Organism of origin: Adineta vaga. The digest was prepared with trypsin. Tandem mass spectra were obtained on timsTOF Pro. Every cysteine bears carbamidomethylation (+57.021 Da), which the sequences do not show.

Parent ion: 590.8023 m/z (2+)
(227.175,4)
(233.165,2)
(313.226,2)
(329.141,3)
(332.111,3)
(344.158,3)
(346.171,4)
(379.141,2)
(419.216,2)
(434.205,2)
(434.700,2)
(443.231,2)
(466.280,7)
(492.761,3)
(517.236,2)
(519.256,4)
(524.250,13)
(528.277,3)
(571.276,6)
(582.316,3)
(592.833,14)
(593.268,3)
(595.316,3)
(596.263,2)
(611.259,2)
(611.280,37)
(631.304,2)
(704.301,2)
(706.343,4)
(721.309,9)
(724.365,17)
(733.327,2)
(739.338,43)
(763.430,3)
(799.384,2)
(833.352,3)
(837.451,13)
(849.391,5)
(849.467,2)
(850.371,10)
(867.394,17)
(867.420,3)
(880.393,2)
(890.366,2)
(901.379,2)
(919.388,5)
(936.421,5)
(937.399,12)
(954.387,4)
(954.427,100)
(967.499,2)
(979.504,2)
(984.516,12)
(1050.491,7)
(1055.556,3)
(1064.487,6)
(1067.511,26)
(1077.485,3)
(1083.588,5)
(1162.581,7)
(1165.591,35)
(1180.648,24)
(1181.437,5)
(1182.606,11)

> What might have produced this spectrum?
ILSQQSSFDR
Probability: 0.99

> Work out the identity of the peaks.
227.175 -> b(2), 344.158 -> internal-SQQ, 434.205 -> y(7)²⁺, 524.250 -> y(4), 593.268 -> y(5)-H2O, 611.280 -> y(5), 739.338 -> y(6), 849.391 -> y(7)-H2O, 850.371 -> y(7)-NH3, 867.394 -> y(7), 936.421 -> y(8)-H2O, 937.399 -> y(8)-NH3, 954.427 -> y(8), 1050.491 -> y(9)-NH3, 1067.511 -> y(9)

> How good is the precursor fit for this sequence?
theoretical_mz=590.8015; error=+1.4 ppm.

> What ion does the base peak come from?
The m/z 954.427 peak is y(8), meaning the last 8 residues (SQQSSFDR), charge 1+.

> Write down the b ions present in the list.
b2.

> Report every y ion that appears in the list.
y4, y5, y6, y7, y8 and y9.